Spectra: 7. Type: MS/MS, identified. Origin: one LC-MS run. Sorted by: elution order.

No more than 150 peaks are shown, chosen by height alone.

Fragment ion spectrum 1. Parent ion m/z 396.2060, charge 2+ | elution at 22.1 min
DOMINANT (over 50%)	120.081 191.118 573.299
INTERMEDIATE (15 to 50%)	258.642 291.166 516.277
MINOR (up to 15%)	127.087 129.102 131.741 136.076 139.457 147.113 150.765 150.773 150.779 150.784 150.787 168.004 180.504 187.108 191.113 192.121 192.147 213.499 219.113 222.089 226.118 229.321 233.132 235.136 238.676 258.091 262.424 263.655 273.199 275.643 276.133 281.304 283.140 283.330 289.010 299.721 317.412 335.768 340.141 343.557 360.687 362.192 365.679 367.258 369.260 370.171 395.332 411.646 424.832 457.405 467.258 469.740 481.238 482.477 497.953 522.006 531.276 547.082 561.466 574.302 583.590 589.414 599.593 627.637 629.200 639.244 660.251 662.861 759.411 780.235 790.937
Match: AFGPQSGK, 0.99
Ions assigned: 147.113 = y_1, 291.166 = y_3, 516.277 = y_5, 258.642 = y_5^2, 573.299 = y_6, 360.687 = y_7^2, 219.113 = b_2, 276.133 = b_3, 129.102 = y_1-H2O, 187.108 = y_2-NH3, 191.118 = a_2, 226.118 = int. PQ, 283.140 = int. GPQ, 370.171 = int. GPQS, 120.081 = imm(F), 192.121 = a_2 iso1, 574.302 = y_6 iso1

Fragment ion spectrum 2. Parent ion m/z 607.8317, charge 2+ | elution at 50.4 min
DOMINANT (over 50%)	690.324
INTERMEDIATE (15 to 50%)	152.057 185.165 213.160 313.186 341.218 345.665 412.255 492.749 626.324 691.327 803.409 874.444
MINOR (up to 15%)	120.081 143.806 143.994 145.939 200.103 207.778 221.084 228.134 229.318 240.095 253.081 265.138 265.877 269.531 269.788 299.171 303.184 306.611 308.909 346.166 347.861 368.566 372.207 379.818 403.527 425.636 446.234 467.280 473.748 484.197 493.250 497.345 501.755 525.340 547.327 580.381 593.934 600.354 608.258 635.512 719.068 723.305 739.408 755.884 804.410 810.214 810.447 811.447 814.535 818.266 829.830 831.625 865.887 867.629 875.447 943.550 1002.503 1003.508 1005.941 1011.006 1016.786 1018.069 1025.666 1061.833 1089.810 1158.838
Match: LVQALPM[Oxidation]SPSR, 0.99
Ions assigned: 446.234 = y_4, 690.324 = y_6, 345.665 = y_6^2, 803.409 = y_7, 874.444 = y_8, 1002.503 = y_9, 501.755 = y_9^2, 213.160 = b_2, 341.218 = b_3, 412.255 = b_4, 525.340 = b_5, 626.324 = y_6-CH4SO, 739.408 = y_7-CH4SO, 810.447 = y_8-CH4SO, 492.749 = y_9-H2O^2, 185.165 = a_2, 497.345 = a_5, 200.103 = int. QA, 228.134 = int. VQ, 299.171 = int. VQA, 313.186 = int. QAL, 346.166 = y_6^2 iso1, 493.250 = y_9-H2O^2 iso1, 691.327 = y_6 iso1, 804.410 = y_7 iso1, 811.447 = y_8-CH4SO iso1, 875.447 = y_8 iso1, 1003.508 = y_9 iso1

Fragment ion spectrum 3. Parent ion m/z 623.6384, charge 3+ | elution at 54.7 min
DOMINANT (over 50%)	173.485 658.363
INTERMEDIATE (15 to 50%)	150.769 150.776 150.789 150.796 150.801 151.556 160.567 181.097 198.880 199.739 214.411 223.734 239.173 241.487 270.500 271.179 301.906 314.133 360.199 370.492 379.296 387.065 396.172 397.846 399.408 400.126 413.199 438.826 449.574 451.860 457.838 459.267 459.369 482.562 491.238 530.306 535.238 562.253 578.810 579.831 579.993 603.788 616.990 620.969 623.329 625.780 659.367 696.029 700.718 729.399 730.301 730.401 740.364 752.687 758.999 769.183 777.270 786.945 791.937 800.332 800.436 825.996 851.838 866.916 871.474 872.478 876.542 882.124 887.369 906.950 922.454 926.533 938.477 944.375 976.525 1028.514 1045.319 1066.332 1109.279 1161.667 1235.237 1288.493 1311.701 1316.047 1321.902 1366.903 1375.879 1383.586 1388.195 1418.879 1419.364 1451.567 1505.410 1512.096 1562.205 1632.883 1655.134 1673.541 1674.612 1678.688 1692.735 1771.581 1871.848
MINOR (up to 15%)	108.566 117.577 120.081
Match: GGFGEHTNPTAAAGAAVAGGR, 0.90
Ions assigned: 360.199 = y_4, 459.267 = y_5, 530.306 = y_6, 658.363 = y_8, 729.399 = y_9, 800.436 = y_10, 871.474 = y_11, 800.332 = b_8, 535.238 = b_11^2, 625.780 = b_14-H2O^2, 120.081 = imm(F), 659.367 = y_8 iso1, 730.401 = y_9 iso1, 872.478 = y_11 iso1

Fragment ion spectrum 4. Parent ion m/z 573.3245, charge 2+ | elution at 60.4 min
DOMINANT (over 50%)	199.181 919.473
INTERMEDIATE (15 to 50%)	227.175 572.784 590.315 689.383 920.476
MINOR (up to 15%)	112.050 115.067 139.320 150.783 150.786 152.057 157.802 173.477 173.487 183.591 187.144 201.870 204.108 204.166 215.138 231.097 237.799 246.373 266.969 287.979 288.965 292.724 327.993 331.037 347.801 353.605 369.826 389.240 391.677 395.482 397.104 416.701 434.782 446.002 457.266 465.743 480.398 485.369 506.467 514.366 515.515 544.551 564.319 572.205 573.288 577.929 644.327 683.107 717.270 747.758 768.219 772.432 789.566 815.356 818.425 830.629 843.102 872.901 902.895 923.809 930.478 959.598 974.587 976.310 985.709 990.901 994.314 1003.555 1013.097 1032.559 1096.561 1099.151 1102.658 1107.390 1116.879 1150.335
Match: IITEVSNLEK, 0.99
Ions assigned: 389.240 = y_3, 590.315 = y_5, 689.383 = y_6, 818.425 = y_7, 919.473 = y_8, 1032.559 = y_9, 227.175 = b_2, 457.266 = b_4, 199.181 = a_2, 564.319 = p-H2O^2, 920.476 = y_8 iso1

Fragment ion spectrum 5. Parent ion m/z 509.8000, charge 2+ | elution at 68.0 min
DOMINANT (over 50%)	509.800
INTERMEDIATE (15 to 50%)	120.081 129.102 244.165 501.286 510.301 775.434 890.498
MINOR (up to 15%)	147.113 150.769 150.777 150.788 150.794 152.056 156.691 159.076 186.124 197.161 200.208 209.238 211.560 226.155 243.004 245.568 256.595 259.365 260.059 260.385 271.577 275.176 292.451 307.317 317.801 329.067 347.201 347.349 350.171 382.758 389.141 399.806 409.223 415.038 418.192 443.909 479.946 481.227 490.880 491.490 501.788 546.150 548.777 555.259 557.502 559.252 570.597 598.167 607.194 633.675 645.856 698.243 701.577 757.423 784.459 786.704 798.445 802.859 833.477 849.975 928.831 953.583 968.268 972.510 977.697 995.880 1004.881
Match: KGELSIFPK, 0.95
Ions assigned: 147.113 = y_1, 244.165 = y_2, 833.477 = y_7, 890.498 = y_8, 186.124 = b_2, 775.434 = b_7, 129.102 = y_1-H2O, 226.155 = y_2-H2O, 757.423 = b_7-H2O, 501.286 = p-NH3^2, 509.800 = p^2, 120.081 = imm(F), 501.788 = p-NH3^2 iso1, 510.301 = p^2 iso1

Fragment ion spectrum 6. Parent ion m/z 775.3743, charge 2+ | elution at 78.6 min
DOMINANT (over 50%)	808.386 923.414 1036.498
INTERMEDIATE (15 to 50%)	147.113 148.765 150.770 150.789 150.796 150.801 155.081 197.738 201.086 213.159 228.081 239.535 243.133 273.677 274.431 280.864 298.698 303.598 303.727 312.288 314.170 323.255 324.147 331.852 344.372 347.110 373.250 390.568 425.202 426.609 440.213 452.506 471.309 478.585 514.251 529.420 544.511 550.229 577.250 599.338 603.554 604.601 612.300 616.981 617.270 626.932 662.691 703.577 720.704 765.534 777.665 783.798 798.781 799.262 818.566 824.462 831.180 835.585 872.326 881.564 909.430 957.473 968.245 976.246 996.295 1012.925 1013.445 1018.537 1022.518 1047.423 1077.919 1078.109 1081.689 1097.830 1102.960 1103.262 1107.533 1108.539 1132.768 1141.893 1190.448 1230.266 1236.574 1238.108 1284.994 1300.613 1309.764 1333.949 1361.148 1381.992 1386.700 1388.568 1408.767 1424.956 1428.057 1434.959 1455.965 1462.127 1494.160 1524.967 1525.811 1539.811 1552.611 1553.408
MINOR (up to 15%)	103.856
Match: EALEALDSSAAMDVK, 0.99
Ions assigned: 147.113 = y_1, 808.386 = y_8, 923.414 = y_9, 1036.498 = y_10, 1107.533 = y_11, 1236.574 = y_12, 201.086 = b_2, 314.170 = b_3, 514.251 = b_5, 425.202 = b_4-H2O, 1108.539 = y_11 iso1

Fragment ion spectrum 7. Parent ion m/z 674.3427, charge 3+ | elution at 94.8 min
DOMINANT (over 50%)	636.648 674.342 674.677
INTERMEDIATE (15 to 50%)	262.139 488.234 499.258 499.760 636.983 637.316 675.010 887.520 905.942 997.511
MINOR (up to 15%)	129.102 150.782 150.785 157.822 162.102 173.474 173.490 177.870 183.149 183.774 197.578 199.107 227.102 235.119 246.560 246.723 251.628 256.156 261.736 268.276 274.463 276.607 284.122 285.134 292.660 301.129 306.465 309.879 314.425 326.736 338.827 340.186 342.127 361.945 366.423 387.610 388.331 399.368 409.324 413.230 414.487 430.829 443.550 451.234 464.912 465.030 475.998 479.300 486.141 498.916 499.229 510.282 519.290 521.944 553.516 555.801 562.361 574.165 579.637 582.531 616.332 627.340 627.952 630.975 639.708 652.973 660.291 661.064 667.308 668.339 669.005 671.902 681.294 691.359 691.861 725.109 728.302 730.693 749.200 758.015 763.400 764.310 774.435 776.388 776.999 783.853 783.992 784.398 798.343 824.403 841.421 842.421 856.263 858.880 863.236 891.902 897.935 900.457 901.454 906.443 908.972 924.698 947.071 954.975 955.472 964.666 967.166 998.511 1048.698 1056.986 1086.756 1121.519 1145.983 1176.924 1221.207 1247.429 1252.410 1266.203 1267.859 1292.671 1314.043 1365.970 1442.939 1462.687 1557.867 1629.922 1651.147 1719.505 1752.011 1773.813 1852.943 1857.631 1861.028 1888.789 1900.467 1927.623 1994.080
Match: LPENWEAALPHFKPEDK, 0.99
Ions assigned: 262.139 = y_2, 488.234 = y_4, 616.332 = y_5, 763.400 = y_6, 900.457 = y_7, 997.511 = y_8, 499.258 = y_8^2, 555.801 = y_9^2, 691.359 = y_12^2, 784.398 = y_13^2, 841.421 = y_14^2, 905.942 = y_15^2, 636.648 = y_16^3, 340.186 = b_3, 129.102 = y_1-H2O, 183.149 = a_2, 668.339 = p-H2O^3, 674.342 = p^3, 342.127 = int. PED, 413.230 = int. HFK, 510.282 = int. PHFK, 499.760 = y_8^2 iso1, 636.983 = y_16^3 iso1, 637.316 = y_16^3 iso2, 674.677 = p^3 iso1, 675.010 = p^3 iso2, 691.861 = y_12^2 iso1, 901.454 = y_7 iso1, 906.443 = y_15^2 iso1, 998.511 = y_8 iso1

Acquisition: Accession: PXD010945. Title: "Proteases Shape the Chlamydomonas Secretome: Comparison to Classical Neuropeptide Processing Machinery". Origin (species): Chlamydomonas reinhardtii. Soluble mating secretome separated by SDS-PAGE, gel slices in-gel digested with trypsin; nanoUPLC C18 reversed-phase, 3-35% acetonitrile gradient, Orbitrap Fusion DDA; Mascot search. Conditions of this sample: material: soluble secretome of mating gametes; extract: SDS-PAGE gel slice, tryptic digest. The enzyme used for digestion was trypsin. Instrument of acquisition: Orbitrap Fusion.